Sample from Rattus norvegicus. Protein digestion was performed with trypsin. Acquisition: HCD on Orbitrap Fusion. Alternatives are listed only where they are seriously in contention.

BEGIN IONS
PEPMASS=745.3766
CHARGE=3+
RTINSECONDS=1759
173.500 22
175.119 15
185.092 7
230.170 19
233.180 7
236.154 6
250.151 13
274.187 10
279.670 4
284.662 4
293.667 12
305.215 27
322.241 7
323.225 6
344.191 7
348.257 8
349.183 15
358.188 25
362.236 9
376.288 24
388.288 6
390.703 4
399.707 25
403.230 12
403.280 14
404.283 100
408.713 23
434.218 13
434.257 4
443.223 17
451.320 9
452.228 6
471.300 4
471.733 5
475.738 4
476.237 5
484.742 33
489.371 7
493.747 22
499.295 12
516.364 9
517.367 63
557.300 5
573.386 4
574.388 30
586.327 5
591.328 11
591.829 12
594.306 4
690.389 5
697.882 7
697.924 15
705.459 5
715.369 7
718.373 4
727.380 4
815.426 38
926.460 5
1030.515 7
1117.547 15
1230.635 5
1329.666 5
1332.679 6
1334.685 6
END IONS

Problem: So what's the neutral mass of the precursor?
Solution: Neutral mass: 2233.108 Da; formula: (m/z − 1.00728) × 3.

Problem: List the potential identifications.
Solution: (tmtpro)-GHSETSTLSSQPSIDEVR
Est. probability: 99%
Other candidates: none

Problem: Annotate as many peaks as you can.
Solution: 175.119 is y1, 250.151 is b2(2+), 274.187 is y2, 284.662 is b3-H2O(2+), 293.667 is b3(2+), 305.215 is cleaved tag, 349.183 is b4-H2O(2+), 358.188 is b4(2+), 362.236 is b1, 399.707 is b5-H2O(2+), 403.230 is y3, 408.713 is b5(2+), 443.223 is b6-H2O(2+), 452.228 is b6(2+), 471.300 is a2, 493.747 is b7-H2O(2+), 499.295 is b2, 586.327 is b3, 715.369 is b4, 718.373 is y6, 815.426 is y7, 926.460 is y8-NH3, 1030.515 is y9, 1117.547 is y10, 1230.635 is y11

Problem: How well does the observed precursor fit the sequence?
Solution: That is an error of -3.0 ppm, since the calculated m/z is 745.3788.

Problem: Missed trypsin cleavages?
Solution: Zero missed sites.

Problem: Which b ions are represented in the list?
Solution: b1, b2, b3, b4, b5 and b6.

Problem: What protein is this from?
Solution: RIKEN cDNA D430041D05 gene like (G2, A0A8I6GJS5), residues 1833 to 1850 (other genes whose proteins hold it: 1).